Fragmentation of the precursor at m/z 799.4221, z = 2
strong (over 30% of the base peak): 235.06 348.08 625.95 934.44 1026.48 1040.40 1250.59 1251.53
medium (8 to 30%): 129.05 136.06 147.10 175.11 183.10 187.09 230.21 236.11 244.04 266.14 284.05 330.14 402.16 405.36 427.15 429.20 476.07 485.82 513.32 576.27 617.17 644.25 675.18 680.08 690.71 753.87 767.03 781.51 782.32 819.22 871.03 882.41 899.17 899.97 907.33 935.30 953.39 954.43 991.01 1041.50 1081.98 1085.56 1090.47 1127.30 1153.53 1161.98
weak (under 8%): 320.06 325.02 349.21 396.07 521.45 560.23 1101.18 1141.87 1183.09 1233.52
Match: M(ox)SLPISATHLEINR [0.99]
PTMs: oxidation on M1 | Calculated mass: 1596.8294 Da | Precursor mass error: +0.2 ppm | Matched intensity: 44% | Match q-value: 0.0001 | Protein's organism: Xenopus laevis | Measured neutral mass: 1596.830 Da | Order taken from the database: M1-S2, L10-E11, I12-N13
Interpreted peaks: 1250.59 y11 | 625.95 y11++ | 348.08 b3 | 235.06 b2 | 1040.40 y9 | 781.51 y6 | 882.41 y7 | 1153.53 y10 | 175.11 y1 | 617.17 a6 | 644.25 y5 | 1041.50 y9 iso1 | 782.32 y6 iso1 | 954.43 b9 | 953.39 y8 | 427.15 b4-H2O | 330.14 b3-H2O | 402.16 y3 | 1233.52 y11-NH3 | 320.06 a3

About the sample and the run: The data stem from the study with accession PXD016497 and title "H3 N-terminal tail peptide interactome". Material from Xenopus laevis was analysed. The sample: material: egg extract; extract: biotinylated H3.3 N-terminal tail peptide pull-down, streptavidin beads. The proteins had been digested by trypsin. Acquisition details: instrument Orbitrap Fusion, fragmentation HCD. Fragment masses are of low resolution, good to about 0.5 m/z.